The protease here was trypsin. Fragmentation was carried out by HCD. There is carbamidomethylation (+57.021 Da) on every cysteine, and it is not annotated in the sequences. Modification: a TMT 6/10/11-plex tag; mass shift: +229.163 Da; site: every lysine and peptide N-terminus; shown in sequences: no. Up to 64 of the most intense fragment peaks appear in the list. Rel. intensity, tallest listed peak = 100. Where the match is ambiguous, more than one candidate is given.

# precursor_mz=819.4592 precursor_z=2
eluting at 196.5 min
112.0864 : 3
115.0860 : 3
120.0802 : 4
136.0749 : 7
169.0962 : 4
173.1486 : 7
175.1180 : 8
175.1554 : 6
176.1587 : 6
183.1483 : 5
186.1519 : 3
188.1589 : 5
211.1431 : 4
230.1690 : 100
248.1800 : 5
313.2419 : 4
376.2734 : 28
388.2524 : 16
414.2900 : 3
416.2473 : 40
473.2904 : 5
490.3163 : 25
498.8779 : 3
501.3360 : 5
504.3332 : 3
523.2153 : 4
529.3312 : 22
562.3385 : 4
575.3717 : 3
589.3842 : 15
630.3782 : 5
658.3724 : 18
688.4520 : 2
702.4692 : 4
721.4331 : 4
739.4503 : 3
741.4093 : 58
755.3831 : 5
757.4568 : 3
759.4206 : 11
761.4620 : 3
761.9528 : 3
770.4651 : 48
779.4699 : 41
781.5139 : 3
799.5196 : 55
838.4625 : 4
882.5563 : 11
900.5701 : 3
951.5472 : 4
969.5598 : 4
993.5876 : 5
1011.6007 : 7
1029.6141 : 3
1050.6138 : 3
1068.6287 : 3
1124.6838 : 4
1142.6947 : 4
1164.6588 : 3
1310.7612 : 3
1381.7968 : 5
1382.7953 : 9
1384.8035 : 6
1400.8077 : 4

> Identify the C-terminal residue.
Lysine (K).

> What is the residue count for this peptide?
Residue count: 9.

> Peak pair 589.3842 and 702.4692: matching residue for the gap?
A difference of 113.0850 is observed; it matches leucine or isoleucine (L/I), residue mass 113.0841.

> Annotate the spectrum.
y1 +K at 376.2734 | y2 +N at 490.3163 | y3 +V at 589.3842 | y4 +L at 702.4692 | y5 +P at 799.5196 | b1 +W at 416.2473 | b2 +L at 529.3312 | b3 +E at 658.3724 | y2-NH3 at 473.2904 | y6-H3PO4 at 882.5563 | y7-H3PO4 at 1011.6007 | y8-H3PO4 at 1124.6838 | b4-H3PO4 at 741.4093 | b5-H3PO4 at 838.4625 | b6-H3PO4 at 951.5472 | b7-H3PO4 at 1050.6138 | b8-H3PO4 at 1164.6588 | a1 at 388.2524 | a2 at 501.3360 | a3 at 630.3782 | parent-H3PO4(2+) at 770.4651 | internal PL-CO at 183.1483 | internal PL at 211.1431 | cleaved tag at 230.1690

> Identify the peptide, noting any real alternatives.
WLET[Phospho]PLVNK
Conf.: 99%
Close rivals: none close